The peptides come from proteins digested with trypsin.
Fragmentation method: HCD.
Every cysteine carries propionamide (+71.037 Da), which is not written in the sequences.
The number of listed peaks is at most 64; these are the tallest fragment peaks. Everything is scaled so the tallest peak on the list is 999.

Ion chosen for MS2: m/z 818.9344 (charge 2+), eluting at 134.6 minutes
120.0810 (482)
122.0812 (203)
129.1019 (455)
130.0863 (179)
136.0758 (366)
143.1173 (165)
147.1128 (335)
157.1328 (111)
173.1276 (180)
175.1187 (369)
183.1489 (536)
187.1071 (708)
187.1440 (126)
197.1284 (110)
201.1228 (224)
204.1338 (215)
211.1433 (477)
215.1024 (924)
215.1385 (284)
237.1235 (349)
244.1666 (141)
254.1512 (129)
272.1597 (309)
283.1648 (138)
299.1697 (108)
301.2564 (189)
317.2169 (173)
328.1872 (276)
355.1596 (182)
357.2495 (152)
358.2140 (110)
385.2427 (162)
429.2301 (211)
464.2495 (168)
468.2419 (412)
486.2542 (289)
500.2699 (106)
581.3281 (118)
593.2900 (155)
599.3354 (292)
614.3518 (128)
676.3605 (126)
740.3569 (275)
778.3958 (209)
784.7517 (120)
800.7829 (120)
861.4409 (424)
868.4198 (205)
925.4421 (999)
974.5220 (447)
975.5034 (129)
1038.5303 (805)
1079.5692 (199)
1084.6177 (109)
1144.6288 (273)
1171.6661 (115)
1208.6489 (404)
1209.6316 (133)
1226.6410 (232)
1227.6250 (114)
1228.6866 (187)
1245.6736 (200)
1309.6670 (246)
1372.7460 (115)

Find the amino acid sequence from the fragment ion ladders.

Precursor at m/z 818.9344 and 2+, hence neutral mass 1635.854 Da.

We read the y series from the C-terminus, starting from water plus a proton (19.018):
y1 147.1128: +128.0950 = K
y2 204.1338: +57.0210 = G
y3 317.2169: +113.0831 = L/I
y4 464.2495: +147.0326 = M(+15.99)
y5 593.2900: +129.0405 = E
y6 740.3569: +147.0669 = F
y7 868.4198: +128.0629 = Q
y8 925.4421: +57.0223 = G
y9 1038.5303: +113.0882 = L/I
y11 1208.6489: +170.1186 = maybe A + V, or G + L/I; order not shown
From the last y ion up to MH+: 428.21 = residues left unassigned

b ions, from the N-terminus, starting at a proton (1.007):
b2 215.1024: +214.0951 = maybe D + V; order not shown
b3 328.1872: +113.0848 = L/I
b4 429.2301: +101.0429 = T
b5 486.2542: +57.0241 = G
b6 599.3354: +113.0812 = L/I

Partial sequence: [214.0951 Da]LTGLLGQFEM[+15.9949]LGK. Any L could be I.

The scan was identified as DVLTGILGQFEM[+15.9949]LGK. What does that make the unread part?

Gap 214.0951 -> DV (214.095)
Total: 1635.854 Da calculated, 1635.854 Da from the precursor.

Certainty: 0.99
Annotated peaks:
immonium F	120.08
y1-H2O	129.10
y1-NH3	130.09
y1	147.11
a2	187.11
LT-CO internal	187.14
LT-H2O internal	197.13
y2	204.13
b2	215.10
LT internal	215.14
LTG-H2O internal	254.15
LTG internal	272.16
LGQ internal	299.17
y3	317.22
b3	328.19
LTGI internal	385.24
b4	429.23
y4	464.25
b5-H2O	468.24
b5	486.25
b6-H2O	581.33
y5	593.29
b6	599.34
y6-CH4SO	676.36
y6	740.36
y8-CH4SO	861.44
y7	868.42
y8	925.44
y9-CH4SO	974.52
y9	1038.53
y11-CH4SO	1144.63
y11	1208.65
y12-CH4SO	1245.67
y12	1309.67